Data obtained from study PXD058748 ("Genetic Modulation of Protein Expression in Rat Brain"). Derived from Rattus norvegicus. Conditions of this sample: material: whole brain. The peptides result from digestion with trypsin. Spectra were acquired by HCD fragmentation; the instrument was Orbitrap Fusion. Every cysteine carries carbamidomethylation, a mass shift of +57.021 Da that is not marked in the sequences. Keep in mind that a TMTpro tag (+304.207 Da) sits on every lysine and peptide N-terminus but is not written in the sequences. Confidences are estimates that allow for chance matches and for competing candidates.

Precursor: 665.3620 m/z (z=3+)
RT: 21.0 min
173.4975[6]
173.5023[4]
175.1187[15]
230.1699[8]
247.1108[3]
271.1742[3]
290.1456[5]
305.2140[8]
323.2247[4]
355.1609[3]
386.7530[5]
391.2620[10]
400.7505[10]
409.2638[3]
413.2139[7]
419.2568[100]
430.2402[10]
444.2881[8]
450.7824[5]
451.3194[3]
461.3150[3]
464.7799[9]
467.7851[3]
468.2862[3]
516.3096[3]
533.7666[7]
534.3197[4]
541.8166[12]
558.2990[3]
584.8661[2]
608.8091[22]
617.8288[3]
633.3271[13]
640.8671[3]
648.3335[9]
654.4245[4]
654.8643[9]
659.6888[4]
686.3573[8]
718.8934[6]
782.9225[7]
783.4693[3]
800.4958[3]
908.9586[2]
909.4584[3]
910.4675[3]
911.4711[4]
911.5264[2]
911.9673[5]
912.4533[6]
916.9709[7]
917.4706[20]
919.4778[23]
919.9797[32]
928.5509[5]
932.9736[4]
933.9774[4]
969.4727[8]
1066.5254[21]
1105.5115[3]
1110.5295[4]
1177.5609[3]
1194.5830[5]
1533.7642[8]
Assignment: RPLEQPGPEQQPSAR
P(correct): 0.99
Other candidates: none
Mods: only the fixed ones
Calculated monoisotopic mass: 1993.0666 Da
Precursor error: -1.2 ppm
Protein: Vinexin (Sorbs3, A6HTJ5)
Position in protein: 365-379
Assignments:
ion	m/z
y1	175.1187
y4	430.2402
y5	558.2990
y6	686.3573
y8	912.4533
y9	969.4727
y10	1066.5254
y10 2+	533.7666
y11	1194.5830
y14	1533.7642
b1	461.3150
b4	800.4958
b4 2+	400.7505
b5	928.5509
b5 2+	464.7799
b7 2+	541.8166
b9 2+	654.8643
b10 2+	718.8934
b11 2+	782.9225
y4-NH3	413.2139
y11-NH3	1177.5609
b2-NH3 2+	271.1742
b3-NH3	654.4245
b4-NH3	783.4693
b5-NH3	911.5264
p-NH3 3+	659.6888
EQP internal	355.1609
tag ion	305.2140